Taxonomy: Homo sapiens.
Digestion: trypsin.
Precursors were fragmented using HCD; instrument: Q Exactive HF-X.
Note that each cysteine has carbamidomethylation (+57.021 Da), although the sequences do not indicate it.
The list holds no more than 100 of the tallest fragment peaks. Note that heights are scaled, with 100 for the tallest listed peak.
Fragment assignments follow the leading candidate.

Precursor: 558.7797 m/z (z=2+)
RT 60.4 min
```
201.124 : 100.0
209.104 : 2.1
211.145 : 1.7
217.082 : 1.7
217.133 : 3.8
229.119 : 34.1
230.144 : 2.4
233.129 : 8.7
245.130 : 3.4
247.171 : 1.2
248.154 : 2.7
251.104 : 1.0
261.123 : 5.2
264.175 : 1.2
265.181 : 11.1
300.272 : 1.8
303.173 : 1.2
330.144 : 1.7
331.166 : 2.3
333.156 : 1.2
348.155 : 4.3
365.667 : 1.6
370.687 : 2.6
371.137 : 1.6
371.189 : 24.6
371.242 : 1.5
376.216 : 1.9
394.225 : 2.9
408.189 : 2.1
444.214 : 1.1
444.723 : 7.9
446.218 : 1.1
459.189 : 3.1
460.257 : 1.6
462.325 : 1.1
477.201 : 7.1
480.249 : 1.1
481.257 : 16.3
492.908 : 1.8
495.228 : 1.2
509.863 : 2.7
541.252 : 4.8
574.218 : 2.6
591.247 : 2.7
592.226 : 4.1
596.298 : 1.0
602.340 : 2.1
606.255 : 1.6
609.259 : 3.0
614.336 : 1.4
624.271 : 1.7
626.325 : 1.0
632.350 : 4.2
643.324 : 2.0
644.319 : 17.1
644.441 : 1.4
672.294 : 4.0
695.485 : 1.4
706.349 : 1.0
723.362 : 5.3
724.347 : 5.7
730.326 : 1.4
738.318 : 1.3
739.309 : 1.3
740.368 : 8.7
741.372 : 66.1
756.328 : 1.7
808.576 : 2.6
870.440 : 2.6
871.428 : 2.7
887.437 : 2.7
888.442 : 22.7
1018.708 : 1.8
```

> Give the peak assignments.
265.181 y2 +NK[Label:2H(4)]; 394.225 y3 +E; 481.257 y4 +S; 644.319 y5 +Y; 741.372 y6 +P; 371.189 y6++; 888.442 y7 +F; 444.723 y7++; 229.119 b2 +DI; 247.171 y2-H2O; 248.154 y2-NH3; 376.216 y3-H2O; 723.362 y6-H2O; 724.347 y6-NH3; 201.124 a2; 217.082 SE internal; 217.133 FP-CO internal; 233.129 PY-CO internal; 245.130 FP internal; 251.104 YS internal; 261.123 PY internal; 330.144 PYS-H2O internal; 348.155 PYS internal; 408.189 FPY internal; 477.201 PYSE internal; 495.228 FPYS internal

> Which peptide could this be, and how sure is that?
DIFPYSENK[Label:2H(4)], confident

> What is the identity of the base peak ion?
The ion at m/z 201.124 is a2, corresponding to the first 2 residues (DI), charge 1+, minus CO.

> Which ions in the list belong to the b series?
b2.

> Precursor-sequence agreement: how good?
Against the calculated m/z of 558.7791, the error is +1.0 ppm.